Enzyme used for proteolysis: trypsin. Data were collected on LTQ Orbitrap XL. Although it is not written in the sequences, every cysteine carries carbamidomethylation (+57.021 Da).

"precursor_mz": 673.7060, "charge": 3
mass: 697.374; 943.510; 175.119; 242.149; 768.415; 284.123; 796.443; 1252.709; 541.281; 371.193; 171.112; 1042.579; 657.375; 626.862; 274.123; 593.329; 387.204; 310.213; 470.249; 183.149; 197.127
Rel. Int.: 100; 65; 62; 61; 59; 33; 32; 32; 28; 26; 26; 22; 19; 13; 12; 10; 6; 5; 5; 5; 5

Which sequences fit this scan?
IGALEPGEPIVFVGVASAHR
Match confidence: 0.99
Alternatives: none

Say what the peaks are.
171.112 → b2
175.119 → y1
242.149 → b3
284.123 → internal EPG
310.213 → internal PIV
371.193 → internal GALE
470.249 → y4
541.281 → y5
593.329 → y17^3
626.862 → y12^2
697.374 → y7
768.415 → y15^2
796.443 → y8
943.510 → y9
1042.579 → y10
1252.709 → y12